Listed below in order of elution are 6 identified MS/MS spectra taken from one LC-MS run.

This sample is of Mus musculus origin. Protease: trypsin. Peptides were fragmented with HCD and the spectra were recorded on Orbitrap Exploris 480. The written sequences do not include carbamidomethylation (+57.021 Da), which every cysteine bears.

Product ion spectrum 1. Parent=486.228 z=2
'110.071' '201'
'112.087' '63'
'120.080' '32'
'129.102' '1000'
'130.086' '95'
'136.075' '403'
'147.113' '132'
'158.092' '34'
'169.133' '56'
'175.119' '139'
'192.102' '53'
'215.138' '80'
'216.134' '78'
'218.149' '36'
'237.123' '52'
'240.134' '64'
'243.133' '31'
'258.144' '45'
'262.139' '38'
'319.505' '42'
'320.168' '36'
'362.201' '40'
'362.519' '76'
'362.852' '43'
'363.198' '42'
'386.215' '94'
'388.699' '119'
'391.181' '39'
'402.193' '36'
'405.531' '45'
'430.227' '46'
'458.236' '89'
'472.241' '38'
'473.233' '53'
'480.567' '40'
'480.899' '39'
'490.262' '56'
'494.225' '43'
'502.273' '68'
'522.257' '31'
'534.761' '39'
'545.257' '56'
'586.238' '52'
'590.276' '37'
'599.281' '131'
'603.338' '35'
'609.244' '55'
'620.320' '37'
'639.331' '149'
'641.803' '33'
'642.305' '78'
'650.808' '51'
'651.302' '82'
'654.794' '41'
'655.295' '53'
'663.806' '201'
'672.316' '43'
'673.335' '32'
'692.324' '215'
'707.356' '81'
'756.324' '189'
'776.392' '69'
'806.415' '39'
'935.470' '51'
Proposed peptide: SKFDEM[Oxidation]AK
Confidence in the match: 0.90
Identified fragments: y1-H2O 129.102 | y6-CH4SO 692.324 | y6 756.324 | y1 147.113 | y1-NH3 130.086 | b2 216.134 | y5-CH4SO 545.257 | y5 609.244 | y4-CH4SO 430.227 | y4 494.225 | b3 363.198 | y2 218.149 | imm. F 120.080
Likely interfering peptide: YTEKEVSTKEDK (3+, m/z 486.24): y2 262.139 | y3 391.181 | b4 522.257 | y5 620.320 | y6 707.356 | y8 935.470

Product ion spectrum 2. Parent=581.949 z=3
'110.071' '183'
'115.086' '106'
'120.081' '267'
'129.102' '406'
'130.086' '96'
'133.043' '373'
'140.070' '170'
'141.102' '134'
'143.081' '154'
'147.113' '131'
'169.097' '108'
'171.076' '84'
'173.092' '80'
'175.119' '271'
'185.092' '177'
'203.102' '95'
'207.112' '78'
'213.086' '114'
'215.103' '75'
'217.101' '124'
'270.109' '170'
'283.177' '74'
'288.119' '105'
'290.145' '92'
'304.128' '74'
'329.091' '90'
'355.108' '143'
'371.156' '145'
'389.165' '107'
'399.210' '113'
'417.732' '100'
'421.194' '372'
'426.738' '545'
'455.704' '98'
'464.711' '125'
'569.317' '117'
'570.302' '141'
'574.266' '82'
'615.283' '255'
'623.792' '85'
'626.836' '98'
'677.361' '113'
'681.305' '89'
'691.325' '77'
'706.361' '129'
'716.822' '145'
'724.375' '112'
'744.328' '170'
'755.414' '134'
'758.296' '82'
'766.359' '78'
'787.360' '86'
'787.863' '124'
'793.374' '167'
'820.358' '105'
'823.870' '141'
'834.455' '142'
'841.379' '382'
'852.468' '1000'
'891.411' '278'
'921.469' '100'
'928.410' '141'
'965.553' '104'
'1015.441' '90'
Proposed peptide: ETCTDTALPGKGQTHK
Confidence in the match: 0.99
Identified fragments: y8 852.468 | y8++ 426.738 | y1-H2O 129.102 | imm. C(cam) 133.043 | imm. H 110.071 | int. DTA-H2O 270.109 | y8-H2O 834.455 | y5 570.302 | y7 755.414 | y1 147.113 | y11++ 569.317 | b2-H2O 213.086 | y13++ 677.361 | int. TDTA 389.165 | int. DTA 288.119 | y9 965.553 | y8-H2O++ 417.732 | y12++ 626.836 | y1-NH3 130.086 | a2 203.102 | int. PGK 283.177

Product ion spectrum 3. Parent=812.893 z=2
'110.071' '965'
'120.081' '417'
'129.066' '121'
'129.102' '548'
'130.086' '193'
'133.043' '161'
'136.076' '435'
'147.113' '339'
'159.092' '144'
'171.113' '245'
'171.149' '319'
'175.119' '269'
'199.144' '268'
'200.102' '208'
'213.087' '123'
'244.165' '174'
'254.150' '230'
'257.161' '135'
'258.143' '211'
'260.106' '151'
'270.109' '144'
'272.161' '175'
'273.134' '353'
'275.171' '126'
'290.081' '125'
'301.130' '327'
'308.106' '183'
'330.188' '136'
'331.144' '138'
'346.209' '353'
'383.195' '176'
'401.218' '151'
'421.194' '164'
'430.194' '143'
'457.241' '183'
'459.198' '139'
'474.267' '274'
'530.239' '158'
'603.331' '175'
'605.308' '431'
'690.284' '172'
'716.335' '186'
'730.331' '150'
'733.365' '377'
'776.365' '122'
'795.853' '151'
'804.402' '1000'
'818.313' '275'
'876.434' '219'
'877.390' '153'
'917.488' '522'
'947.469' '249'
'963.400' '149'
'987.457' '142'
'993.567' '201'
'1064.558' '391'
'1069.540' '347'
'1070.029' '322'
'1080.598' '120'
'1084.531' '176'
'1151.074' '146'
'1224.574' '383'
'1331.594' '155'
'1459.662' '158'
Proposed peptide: LGTECFLAQMQAQK
Confidence in the match: 0.99
Identified fragments: y7 804.402 | y1-H2O 129.102 | y8 917.488 | y5 605.308 | imm. F 120.081 | y9 1064.558 | y6 733.365 | y3 346.209 | y1 147.113 | y4 474.267 | b2 171.113 | b3-H2O 254.150 | y2-NH3 258.143 | int. AQ 200.102 | y1-NH3 130.086 | y6-NH3 716.335 | int. CF 308.106 | y4-NH3 457.241 | b4-H2O 383.195 | b3 272.161 | a3 244.165 | int. CFL 421.194 | imm. C(cam) 133.043 | int. QM 260.106 | int. AQM 331.144 | y2-H2O 257.161 | y2 275.171 | int. EC 290.081
Likely interfering peptide: VVMALGDYMGASCHACIGGTNVR (3+, m/z 813.70): y1 175.119 | b2 199.144 | y8 876.434 | y9 947.469 | y10 1084.531 | y12 1331.594 | y14 1459.662

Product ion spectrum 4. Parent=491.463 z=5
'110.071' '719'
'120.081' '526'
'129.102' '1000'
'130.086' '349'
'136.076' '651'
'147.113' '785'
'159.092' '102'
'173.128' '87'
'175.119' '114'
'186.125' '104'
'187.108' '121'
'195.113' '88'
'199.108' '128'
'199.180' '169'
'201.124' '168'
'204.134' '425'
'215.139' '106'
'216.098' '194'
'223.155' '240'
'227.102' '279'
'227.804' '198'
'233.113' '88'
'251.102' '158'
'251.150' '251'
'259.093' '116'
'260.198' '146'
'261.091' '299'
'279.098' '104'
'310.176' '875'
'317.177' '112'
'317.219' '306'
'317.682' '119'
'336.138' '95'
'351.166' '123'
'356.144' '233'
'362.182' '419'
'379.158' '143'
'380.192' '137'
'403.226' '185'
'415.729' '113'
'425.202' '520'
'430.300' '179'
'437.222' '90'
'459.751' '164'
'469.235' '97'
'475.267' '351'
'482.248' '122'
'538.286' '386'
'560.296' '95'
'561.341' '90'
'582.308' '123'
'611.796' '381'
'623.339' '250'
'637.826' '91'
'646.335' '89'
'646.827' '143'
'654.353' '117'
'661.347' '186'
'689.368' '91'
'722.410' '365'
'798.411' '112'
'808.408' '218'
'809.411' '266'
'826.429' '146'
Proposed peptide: HISLLHEYNDIKDVSQMLLGK
Confidence in the match: 0.90
Identified fragments: y1-H2O 129.102 | y1 147.113 | imm. H 110.071 | imm. Y 136.076 | y2 204.134 | b10++ 611.796 | y1-NH3 130.086 | y3 317.219 | b2 251.150 | a2 223.155 | y4 430.300 | y2-NH3 187.108 | b7++ 415.729 | y2-H2O 186.125 | y5 561.341
Likely interfering peptide: EIHLWFKPEELIDYK (4+, m/z 490.76): y2 310.176 | b3 380.192 | y3 425.202 | y4 538.286 | b6 826.429

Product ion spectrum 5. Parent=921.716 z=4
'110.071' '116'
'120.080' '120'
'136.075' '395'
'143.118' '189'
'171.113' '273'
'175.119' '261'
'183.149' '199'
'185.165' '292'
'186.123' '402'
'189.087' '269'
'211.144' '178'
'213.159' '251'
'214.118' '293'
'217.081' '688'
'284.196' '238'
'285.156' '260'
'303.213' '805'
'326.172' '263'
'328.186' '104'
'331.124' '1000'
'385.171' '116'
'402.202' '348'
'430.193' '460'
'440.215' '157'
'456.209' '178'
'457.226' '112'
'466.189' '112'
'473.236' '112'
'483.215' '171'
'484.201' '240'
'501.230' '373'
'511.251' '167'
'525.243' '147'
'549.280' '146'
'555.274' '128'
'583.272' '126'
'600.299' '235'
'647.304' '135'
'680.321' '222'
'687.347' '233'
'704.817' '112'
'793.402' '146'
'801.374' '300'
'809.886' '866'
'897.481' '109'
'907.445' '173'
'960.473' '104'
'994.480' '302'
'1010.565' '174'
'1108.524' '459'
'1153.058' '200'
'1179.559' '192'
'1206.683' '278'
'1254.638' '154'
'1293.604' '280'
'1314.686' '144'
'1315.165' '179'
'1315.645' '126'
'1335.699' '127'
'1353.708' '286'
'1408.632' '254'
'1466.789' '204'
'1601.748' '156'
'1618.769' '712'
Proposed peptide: SENVAVLVDEPLIHATTYIPLDNANSNLMMDKR
Confidence in the match: 0.99
Identified fragments: b3 331.124 | y14++ 809.886 | y2 303.213 | y14 1618.769 | b2 217.081 | b4 430.193 | y9 1108.524 | int. NV-CO 186.123 | imm. Y 136.075 | b5 501.230 | y8 994.480 | y14-NH3++ 801.374 | int. NV 214.118 | int. VL-CO 185.165 | y11 1293.604 | int. VA 171.113 | a2 189.087 | int. PLD 326.172 | y1 175.119 | int. NVA 285.156 | y12 1408.632 | int. VL 213.159 | b5-NH3 484.201 | int. AVL 284.196 | b6 600.299 | y5 680.321 | y20++ 1153.058 | int. PL-CO 183.149 | y10 1179.559 | int. VA-CO 143.118 | int. PL 211.144 | y7 907.445 | b5-H2O 483.215 | int. PLDNA 511.251 | int. PLDN 440.215 | y14-NH3 1601.748 | y4 549.280 | y6 793.402 | y11++ 647.304 | b6-NH3 583.272 | imm. H 110.071 | a5 473.236 | y12++ 704.817 | int. LVDE 457.226 | int. LVD 328.186

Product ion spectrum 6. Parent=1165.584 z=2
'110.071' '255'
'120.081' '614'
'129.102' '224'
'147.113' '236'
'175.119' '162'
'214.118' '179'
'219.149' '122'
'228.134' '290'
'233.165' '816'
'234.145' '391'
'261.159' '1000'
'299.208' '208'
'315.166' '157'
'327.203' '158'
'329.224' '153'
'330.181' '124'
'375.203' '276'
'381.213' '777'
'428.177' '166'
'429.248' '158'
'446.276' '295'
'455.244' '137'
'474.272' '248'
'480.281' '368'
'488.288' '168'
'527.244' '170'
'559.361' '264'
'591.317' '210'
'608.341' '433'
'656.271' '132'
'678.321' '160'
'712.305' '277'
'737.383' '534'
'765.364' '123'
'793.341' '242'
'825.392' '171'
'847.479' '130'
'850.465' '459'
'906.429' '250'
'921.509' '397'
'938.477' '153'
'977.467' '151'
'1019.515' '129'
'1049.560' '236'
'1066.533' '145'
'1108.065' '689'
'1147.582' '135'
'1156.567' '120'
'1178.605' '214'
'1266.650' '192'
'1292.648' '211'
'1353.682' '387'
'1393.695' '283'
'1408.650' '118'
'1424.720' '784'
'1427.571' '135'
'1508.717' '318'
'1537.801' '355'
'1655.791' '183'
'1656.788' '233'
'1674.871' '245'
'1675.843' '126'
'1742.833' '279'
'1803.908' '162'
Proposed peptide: DPSQVEHLASSLQLITECFR
Confidence in the match: 0.90
Identified fragments: y12 1424.720 | y19++ 1108.065 | imm. F 120.081 | y11 1353.682 | y13 1537.801 | y5 712.305 | imm. H 110.071 | b8 906.429 | y14 1674.871 | b7 793.341 | y10 1266.650 | y6 825.392 | b5 527.244 | b4 428.177 | y15 1803.908 | y1 175.119 | int. PSQVEH 678.321 | int. SQV 315.166 | y7 938.477 | b9 977.467 | y8 1066.533 | prec-H2O++ 1156.567
Likely interfering peptide: LFVGGLSFDTNEQALEQVFSK (2+, m/z 1165.09): y1 147.113 | y2 234.145 | b2 261.159 | y3 381.213 | b5 474.272 | y4 480.281 | y5 608.341 | y6 737.383 | y7 850.465 | y8 921.509 | y9 1049.560 | y10 1178.605 | y11 1292.648 | y12 1393.695 | y13 1508.717 | y14 1655.791 | y15 1742.833